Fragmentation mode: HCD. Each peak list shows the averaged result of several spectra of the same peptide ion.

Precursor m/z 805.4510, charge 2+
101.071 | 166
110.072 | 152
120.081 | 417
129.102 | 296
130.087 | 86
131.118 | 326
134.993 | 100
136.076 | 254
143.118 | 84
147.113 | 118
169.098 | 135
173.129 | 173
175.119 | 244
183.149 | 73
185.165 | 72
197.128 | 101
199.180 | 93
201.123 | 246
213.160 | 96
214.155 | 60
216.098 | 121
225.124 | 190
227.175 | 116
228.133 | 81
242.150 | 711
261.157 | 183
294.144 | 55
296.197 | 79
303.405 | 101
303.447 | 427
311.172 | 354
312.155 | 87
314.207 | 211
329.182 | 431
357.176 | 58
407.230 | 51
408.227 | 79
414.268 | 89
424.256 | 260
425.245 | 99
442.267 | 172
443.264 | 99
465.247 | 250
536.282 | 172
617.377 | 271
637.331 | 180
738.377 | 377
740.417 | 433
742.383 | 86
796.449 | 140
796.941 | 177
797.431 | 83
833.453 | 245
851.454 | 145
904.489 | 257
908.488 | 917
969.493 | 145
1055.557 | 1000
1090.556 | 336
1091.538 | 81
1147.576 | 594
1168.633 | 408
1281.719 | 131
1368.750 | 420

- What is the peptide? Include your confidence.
  1. LQSLLFGITTAGFNK (99%)

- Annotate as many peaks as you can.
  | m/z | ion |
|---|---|
| 101.071 | imm. Q |
| 120.081 | imm. F |
| 129.102 | y_1-H2O |
| 130.087 | y_1-NH3 |
| 147.113 | y_1 |
| 173.129 | int. SL-CO |
| 199.180 | int. LL-CO |
| 201.123 | int. SL |
| 214.155 | a_2 |
| 216.098 | int. QS |
| 225.124 | b_2-NH3 |
| 227.175 | int. LL |
| 242.150 | b_2 |
| 261.157 | y_2 |
| 296.197 | int. SLL-H2O |
| 311.172 | b_3-H2O |
| 312.155 | b_3-NH3 |
| 314.207 | int. SLL |
| 329.182 | b_3 |
| 408.227 | y_3 |
| 414.268 | a_4 |
| 424.256 | b_4-H2O |
| 425.245 | b_4-NH3 |
| 442.267 | b_4 |
| 443.264 | b_4 iso1 |
| 465.247 | y_4 |
| 536.282 | y_5 |
| 637.331 | y_6 |
| 738.377 | y_7 |
| 796.449 | parent-H2O^2+ |
| 796.941 | parent-NH3^2+ |
| 797.431 | parent-NH3^2+ iso1 |
| 833.453 | y_8-H2O |
| 851.454 | y_8 |
| 908.488 | y_9 |
| 1055.557 | y_10 |
| 1168.633 | y_11 |
| 1281.719 | y_12 |
| 1368.750 | y_13 |

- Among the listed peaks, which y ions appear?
  y1, y2, y3, y4, y5, y6, y7, y8, y9, y10, y11, y12 and y13.

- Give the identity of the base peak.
  The peak at m/z 1055.557 is the ion y_10, which here means the last 10 residues (FGITTAGFNK), charge 1+.

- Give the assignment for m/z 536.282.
  m/z 536.282 is identified as y_5, representing the last 5 residues (AGFNK), charge 1+.